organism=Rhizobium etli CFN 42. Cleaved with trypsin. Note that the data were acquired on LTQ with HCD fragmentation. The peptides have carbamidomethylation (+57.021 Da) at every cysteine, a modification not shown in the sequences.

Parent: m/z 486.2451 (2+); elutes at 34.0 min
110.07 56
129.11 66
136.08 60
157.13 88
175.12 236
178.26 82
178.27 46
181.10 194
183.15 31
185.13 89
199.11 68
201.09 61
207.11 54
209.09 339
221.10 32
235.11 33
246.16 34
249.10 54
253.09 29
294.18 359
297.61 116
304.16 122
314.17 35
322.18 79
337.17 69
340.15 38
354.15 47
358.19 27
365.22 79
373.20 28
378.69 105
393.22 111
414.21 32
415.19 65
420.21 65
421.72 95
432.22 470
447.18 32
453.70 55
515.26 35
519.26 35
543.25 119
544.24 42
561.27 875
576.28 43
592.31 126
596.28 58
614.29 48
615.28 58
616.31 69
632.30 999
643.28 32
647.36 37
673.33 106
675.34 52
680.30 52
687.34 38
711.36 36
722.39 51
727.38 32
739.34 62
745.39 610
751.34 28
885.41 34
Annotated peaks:
| m/z | ion |
|---|---|
| 175.12 | y1 |
| 304.16 | y2 |
| 432.22 | y3 |
| 561.27 | y4 |
| 632.30 | y5 |
| 745.39 | y6 |
| 373.20 | y6^2 |
| 421.72 | y7^2 |
| 414.21 | y3-H2O |
| 415.19 | y3-NH3 |
| 543.25 | y4-H2O |
| 544.24 | y4-NH3 |
| 614.29 | y5-H2O |
| 615.28 | y5-NH3 |
| 727.38 | y6-H2O |
| 209.09 | b2-H2O |
| 322.18 | b3-H2O |
| 393.22 | b4-H2O |
| 199.11 | a2 |
| 157.13 | internal LA-CO |
| 185.13 | internal LA |
| 201.09 | internal AE |
| 314.17 | internal LAE |
Top hit: EPLAEQER (prob. 0.99)
Elemental formula: C40H66N12O16 | Calculated mass: 970.4720 Da | Mass error: +3.8 ppm | Explained intensity: 64% | Bond coverage: 7 of 7 | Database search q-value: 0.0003 | Observed mass: 970.476 Da | Stretches of unproven order: none